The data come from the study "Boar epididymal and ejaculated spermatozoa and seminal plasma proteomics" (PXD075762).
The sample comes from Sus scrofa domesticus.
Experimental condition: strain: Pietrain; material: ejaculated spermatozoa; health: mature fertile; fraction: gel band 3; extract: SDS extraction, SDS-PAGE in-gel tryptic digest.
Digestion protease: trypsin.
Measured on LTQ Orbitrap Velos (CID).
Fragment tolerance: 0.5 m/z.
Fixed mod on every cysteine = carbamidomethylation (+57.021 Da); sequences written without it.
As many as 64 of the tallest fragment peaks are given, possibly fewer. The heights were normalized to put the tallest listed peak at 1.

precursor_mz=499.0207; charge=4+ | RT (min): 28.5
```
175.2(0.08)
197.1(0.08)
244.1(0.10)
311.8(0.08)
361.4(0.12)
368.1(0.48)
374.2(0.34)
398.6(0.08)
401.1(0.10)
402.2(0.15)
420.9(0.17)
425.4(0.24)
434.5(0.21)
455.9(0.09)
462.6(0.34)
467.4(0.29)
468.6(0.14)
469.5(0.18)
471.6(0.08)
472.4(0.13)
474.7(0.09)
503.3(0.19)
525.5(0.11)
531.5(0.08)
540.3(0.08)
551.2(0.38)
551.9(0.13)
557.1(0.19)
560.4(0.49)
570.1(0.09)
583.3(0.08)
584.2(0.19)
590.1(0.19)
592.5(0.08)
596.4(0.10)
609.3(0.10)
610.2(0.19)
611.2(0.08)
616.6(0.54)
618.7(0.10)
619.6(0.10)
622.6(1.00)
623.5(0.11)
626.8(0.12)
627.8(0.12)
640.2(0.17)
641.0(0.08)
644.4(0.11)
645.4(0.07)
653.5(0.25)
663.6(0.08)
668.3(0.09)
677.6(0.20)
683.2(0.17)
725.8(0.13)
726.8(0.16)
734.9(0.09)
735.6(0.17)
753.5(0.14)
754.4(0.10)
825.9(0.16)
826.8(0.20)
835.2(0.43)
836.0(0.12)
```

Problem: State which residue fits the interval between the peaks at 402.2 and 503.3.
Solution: Difference 101.1, in line with threonine (T) (residue mass 101.0).

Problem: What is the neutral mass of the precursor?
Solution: 1992.054 Da, found by subtracting 1.00728 from the m/z and multiplying the difference by 4.

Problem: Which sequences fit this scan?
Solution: {"KPVSLYSVHDGAVHTVQR": 0.99}

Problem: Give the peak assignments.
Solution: y1 = 175.2, y10+++ = 374.2, y3 = 402.2, y4 = 503.3, b15+++ = 531.5, y10++ = 560.4, b11++ = 592.5, y17+++ = 622.6, b12++ = 627.8, y5 = 640.2, y5 M+1 = 641.0, y12++ = 653.5, b13++ = 677.6, y13++ = 734.9, y15++ = 835.2